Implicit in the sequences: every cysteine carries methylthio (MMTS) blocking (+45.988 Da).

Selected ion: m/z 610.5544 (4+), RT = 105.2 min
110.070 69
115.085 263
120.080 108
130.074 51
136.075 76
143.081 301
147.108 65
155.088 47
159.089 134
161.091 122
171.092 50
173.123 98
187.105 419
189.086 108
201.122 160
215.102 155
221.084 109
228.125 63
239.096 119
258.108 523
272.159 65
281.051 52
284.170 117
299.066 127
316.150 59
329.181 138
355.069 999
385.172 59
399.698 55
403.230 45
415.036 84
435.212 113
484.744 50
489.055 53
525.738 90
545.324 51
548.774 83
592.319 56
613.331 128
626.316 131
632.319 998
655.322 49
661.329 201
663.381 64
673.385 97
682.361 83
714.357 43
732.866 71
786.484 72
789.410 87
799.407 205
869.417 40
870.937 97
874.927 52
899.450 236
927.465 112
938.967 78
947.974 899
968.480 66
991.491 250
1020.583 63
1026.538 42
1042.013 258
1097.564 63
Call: AADVTSPGYLTHEAVQWSEIHK
Reliability: almost certain, 99%
Elemental formula: C109H163N29O35
Precursor error: +0.8 ppm
Intensity explained: 59%
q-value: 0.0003
Protein: Apyrase-4 (apy-4, G4WZY0)
Location: 204-225
Measured neutral mass: 2438.188 Da
Stretches of unproven order: T11-E13, S18-I20, H21-K22
Annotation: y2 (284.170), y5 (613.331), y6 (799.407), y7 (927.465), y8 (1026.538), y9 (1097.564), y12^2 (732.866), y13^2 (789.410), y14^2 (870.937), y15^2 (899.450), y16^2 (947.974), y16^3 (632.319), y17^2 (991.491), y17^3 (661.329), y18^2 (1042.013), b2 (143.081), b3 (258.108), y16-18^2 (938.967), a2 (115.085), internal-TS-28 (161.091), internal-TS (189.086), internal-VT (201.122), internal-DV (215.102), internal-DVT (316.150), Imm-H (110.070), Imm-Y (136.075), Imm-W (159.089)

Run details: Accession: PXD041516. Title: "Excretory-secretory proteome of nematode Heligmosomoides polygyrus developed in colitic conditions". Sample: Heligmosomoides polygyrus bakeri. Experimental condition: material: excretory-secretory products; time: L4 stage (6 days post infection). Protein digestion was performed with trypsin. The peptides were measured on LTQ Orbitrap Elite.